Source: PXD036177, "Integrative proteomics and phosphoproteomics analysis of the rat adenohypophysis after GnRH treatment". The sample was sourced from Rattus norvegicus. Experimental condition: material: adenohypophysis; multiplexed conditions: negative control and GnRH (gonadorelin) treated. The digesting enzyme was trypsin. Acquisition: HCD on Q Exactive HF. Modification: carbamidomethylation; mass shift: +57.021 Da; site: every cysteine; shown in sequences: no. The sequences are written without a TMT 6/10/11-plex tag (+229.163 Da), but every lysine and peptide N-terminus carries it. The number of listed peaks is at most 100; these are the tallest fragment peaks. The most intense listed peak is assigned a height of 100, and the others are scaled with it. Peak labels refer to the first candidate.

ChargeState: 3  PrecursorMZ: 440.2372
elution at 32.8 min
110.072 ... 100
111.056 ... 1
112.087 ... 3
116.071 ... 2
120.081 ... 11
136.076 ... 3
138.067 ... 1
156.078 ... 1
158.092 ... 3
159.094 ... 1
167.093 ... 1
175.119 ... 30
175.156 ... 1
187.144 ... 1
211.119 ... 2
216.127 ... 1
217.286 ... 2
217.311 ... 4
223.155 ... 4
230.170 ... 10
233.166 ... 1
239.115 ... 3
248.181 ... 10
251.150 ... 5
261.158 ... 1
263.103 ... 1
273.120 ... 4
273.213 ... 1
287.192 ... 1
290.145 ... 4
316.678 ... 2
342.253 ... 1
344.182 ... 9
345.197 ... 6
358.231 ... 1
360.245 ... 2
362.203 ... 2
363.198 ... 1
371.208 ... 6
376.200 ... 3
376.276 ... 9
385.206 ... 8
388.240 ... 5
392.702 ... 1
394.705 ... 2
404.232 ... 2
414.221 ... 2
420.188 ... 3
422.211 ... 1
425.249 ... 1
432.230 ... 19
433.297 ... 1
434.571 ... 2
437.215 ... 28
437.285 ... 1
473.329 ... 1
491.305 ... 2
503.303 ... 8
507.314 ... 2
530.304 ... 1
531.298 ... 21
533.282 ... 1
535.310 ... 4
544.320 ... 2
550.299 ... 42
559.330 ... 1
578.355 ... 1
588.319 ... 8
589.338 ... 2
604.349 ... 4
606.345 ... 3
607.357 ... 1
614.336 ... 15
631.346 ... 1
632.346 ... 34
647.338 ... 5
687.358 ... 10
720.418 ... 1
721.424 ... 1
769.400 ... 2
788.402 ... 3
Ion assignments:
- y1 +R, 175.119
- y2 +D, 290.145
- y3 +F, 437.215
- y4 +L, 550.299
- y5 +H, 687.358
- y5^2, 344.182
- y6 +T, 788.402
- y6^2, 394.705
- b1 +D, 345.197
- b2 +S, 432.230
- b3 +V, 531.298
- b4 +T, 632.346
- b5 +H, 769.400
- b5^2, 385.206
- y1-NH3, 158.092
- y2-NH3, 273.120
- y3-NH3, 420.188
- b2-H2O, 414.221
- b4-H2O, 614.336
- b5-H2O^2, 376.200
- a2, 404.232
- a3, 503.303
- a4, 604.349
- internal TH-CO, 211.119
- internal HL-CO, 223.155
- internal LF-CO, 233.166
- internal TH, 239.115
- internal HL, 251.150
- internal LF, 261.158
- internal FD, 263.103
- immonium H, 110.072
- immonium R-NH3, 112.087
- immonium F, 120.081
- tag ion, 230.170
- y1-NH3 13C, 159.094
Call: DSVTHLFDR - 99%
Elemental formula: C55[13C]4H92N15[15N]O18; Explained intensity: 79%; From protein: Vesicle amine transport 1-like (Vat1l, M0R3N4); Position in protein: 221-229; Species: Rattus norvegicus; Order not shown by the fragments: none